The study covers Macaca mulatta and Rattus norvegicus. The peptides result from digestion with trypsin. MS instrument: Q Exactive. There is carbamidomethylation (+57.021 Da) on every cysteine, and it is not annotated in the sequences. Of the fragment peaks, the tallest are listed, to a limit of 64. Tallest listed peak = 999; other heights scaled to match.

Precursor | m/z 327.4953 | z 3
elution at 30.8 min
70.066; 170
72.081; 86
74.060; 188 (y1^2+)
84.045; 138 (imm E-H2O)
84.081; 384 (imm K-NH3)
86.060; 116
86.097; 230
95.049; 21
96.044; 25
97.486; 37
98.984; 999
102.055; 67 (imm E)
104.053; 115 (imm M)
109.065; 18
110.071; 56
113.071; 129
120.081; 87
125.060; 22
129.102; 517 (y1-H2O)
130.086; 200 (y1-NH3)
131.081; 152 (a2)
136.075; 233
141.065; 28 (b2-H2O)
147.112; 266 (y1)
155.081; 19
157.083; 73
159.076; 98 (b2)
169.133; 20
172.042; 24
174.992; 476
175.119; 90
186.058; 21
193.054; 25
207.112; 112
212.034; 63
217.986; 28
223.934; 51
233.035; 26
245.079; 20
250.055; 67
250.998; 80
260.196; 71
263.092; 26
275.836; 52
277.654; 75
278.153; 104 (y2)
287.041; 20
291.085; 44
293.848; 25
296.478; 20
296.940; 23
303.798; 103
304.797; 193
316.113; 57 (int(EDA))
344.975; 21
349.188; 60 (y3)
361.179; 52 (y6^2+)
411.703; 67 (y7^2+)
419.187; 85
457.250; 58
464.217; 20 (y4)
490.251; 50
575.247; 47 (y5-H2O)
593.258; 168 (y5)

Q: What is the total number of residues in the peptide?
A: Residue count: 9.

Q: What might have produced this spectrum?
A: GTTKEDAMK
P(correct): 99%

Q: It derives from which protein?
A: Acyl-CoA-binding protein (DBI, A0A1D5QGH2, Macaca mulatta), residues 124 to 132 (other genes whose proteins hold it: 1).